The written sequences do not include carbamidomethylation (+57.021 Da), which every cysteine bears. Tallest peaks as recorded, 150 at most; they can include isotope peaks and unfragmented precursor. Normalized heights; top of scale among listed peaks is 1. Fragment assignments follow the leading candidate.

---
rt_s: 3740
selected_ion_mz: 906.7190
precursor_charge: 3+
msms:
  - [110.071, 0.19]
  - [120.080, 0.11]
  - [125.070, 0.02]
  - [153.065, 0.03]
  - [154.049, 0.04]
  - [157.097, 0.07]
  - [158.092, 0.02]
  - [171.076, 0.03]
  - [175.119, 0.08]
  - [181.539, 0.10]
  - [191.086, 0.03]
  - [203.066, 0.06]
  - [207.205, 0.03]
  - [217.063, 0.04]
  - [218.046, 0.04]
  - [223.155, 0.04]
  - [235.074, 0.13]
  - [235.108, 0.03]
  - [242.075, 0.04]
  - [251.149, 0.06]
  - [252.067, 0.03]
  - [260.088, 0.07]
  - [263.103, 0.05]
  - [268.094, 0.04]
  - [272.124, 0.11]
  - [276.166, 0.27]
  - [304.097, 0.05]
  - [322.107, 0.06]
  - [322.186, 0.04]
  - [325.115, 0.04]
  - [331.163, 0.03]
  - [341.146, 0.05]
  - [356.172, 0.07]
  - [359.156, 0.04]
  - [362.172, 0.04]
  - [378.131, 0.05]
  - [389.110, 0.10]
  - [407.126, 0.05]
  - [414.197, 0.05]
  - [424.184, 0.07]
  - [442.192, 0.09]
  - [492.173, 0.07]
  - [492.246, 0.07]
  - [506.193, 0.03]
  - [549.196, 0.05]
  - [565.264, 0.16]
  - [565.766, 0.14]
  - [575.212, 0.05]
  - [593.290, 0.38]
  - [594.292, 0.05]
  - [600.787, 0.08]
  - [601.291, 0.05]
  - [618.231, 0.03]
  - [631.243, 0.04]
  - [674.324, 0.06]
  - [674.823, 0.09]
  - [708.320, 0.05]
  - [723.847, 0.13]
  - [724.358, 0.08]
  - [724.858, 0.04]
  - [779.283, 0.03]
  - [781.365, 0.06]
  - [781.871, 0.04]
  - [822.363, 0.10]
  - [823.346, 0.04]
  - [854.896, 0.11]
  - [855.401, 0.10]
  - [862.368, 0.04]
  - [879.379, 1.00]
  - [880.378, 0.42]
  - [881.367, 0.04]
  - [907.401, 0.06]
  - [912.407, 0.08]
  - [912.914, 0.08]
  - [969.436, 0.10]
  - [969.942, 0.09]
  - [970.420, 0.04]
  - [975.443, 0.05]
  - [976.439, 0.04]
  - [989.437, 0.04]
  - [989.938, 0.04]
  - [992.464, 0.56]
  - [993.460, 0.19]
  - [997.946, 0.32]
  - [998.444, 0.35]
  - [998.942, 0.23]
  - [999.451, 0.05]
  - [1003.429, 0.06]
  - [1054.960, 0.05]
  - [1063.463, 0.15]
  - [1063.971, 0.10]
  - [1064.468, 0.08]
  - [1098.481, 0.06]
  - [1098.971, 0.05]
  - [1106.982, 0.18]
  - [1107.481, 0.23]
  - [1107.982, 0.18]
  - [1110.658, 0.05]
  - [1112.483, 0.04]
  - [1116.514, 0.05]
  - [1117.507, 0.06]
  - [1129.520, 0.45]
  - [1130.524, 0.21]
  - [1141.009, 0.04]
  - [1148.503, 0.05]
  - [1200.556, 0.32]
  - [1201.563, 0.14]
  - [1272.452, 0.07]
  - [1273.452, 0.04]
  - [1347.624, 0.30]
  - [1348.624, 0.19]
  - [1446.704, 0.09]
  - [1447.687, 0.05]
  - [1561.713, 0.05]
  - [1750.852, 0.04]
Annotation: 175.119 (y1 +R) | 276.166 (y2 +T) | 492.246 (y4 +SE) | 593.290 (y5 +T) | 708.320 (y6 +D) | 822.363 (y7 +N) | 879.379 (y8 +G) | 992.464 (y9 +I) | 1129.520 (y10 +H) | 565.264 (y10 2+) | 1200.556 (y11 +A) | 600.787 (y11 2+) | 1347.624 (y12 +F) | 674.324 (y12 2+) | 1446.704 (y13 +V) | 723.847 (y13 2+) | 1561.713 (y14 +D) | 781.365 (y14 2+) | 854.896 (y15 2+ +F) | 912.407 (y16 2+ +D) | 969.436 (y17 2+ +N) | 997.946 (y18 2+ +G) | 1063.463 (y19 2+ +M) | 1106.982 (y20 2+ +S) | 157.097 (b2 +VG) | 272.124 (b3 +D) | 359.156 (b4 +S) | 506.193 (b5 +M[Oxidation]) | 1272.452 (b12) | 158.092 (y1-NH3) | 975.443 (y9-NH3) | 1112.483 (y10-NH3) | 989.437 (y18-NH3 2+) | 1054.960 (y19-NH3 2+) | 1098.481 (y20-NH3 2+) | 341.146 (b4-H2O) | 442.192 (b5-CH4SO) | 575.212 (b6-H2O) | 331.163 (a4) | 203.066 (internal DS) | 217.063 (internal SM[Oxidation]-H2O) | 223.155 (internal HI-CO) | 235.074 (internal SM[Oxidation]) | 235.108 (internal DF-CO) | 242.075 (internal GDS-H2O) | 251.149 (internal HI) | 260.088 (internal GDS) | 263.103 (internal DF) | 304.097 (internal SM[Oxidation]S-H2O) | 322.107 (internal SM[Oxidation]S) | 322.186 (internal AHI) | 356.172 (internal FAH) | 362.172 (internal FDV) | 378.131 (internal DFD) | 407.126 (internal GDSM[Oxidation]) | 492.173 (internal NDFD) | 110.071 (Imm-H) | 120.080 (Imm-F) | 565.766 (y10 2+ 13C) | 594.292 (y5 13C) | 601.291 (y11 2+ 13C) | 674.823 (y12 2+ 13C) | 781.871 (y14 2+ 13C) | 855.401 (y15 2+ 13C) | 880.378 (y8 13C) | 912.914 (y16 2+ 13C) | 969.942 (y17 2+ 13C) | 976.439 (y9-NH3 13C) | 989.938 (y18-NH3 2+ 13C) | 993.460 (y9 13C) | 998.444 (y18 2+ 13C) | 998.942 (y18 2+ 13C2) | 999.451 (y18 2+ 13C3) | 1063.971 (y19 2+ 13C) | 1064.468 (y19 2+ 13C2) | 1107.481 (y20 2+ 13C) | 1107.982 (y20 2+ 13C2) | 1130.524 (y10 13C) | 1201.563 (y11 13C) | 1273.452 (b12 13C) | 1348.624 (y12 13C)
Rank 1: VGDSM[Oxidation]SMGNDFDVFAHIGNDTSETR
Probability correct: 0.99
Modifications: oxidation on M5
Theoretical neutral mass: 2717.1334 Da
Explained intensity: 87%
Cleavages seen: 22 of 24
Protein: Protein-glutamine gamma-glutamyltransferase 2 (Tgm2, P21981)
Position in protein: 479-503
Precursor neutral mass: 2717.135 Da

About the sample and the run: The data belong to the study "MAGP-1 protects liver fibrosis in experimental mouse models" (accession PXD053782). Taxon: Mus musculus. Experimental condition: material: liver extracellular matrix scaffold; genotype: wild type (Mfap2+/+ littermate); treatment: carbon tetrachloride (CCl4) injection; time: 8 weeks of CCl4; extract: decellularized insoluble matrix, in-solution digest. Digest: trypsin. Fragmentation was carried out by HCD, with LTQ Orbitrap Elite as the instrument.